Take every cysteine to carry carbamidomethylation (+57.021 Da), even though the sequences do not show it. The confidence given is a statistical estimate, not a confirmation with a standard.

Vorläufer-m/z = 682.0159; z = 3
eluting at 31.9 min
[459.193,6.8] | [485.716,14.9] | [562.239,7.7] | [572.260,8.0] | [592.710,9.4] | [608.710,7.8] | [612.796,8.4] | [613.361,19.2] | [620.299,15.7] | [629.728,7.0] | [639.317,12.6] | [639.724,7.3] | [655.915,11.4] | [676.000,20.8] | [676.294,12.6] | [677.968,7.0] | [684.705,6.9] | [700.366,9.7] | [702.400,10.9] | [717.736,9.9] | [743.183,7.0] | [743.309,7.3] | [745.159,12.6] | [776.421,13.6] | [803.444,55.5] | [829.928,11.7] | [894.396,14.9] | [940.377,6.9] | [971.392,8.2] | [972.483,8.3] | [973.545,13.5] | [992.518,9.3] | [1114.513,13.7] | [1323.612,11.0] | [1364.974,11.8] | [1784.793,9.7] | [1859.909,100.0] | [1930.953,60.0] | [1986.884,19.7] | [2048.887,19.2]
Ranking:
1. IASDAGNHGFTAVTIDVLDK (prob. 0.90)
Modifications: none; Molecular formula: C89H142N24O31; Theoretical neutral mass: 2043.0273 Da; Intensity explained: 45%; Bond coverage: 6 of 19; From protein: Bifunctional cytochrome P450/NADPH--P450 reductase (PDIGIT_LOCUS1209, A0A9W4U2V0); Position in protein: 515-534; Species: Periconia digitata; Order not fixed by the main ion series: S3-F10, A12-V13, I15-K20
Assigned peaks: 485.72 (b10++) | 612.80 (b13-NH3++) | 676.00 (p-H2O+++) | 702.40 (y6+) | 803.44 (y7+) | 973.55 (y9+) | 1859.91 (y18+) | 1930.95 (y19+)

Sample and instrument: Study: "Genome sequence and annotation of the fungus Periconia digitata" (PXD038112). Species of origin: Periconia digitata. The sample: strain: Y3 (CNCM I-4278); material: mycelium. Cleaved with trypsin. Instrument used: timsTOF Pro.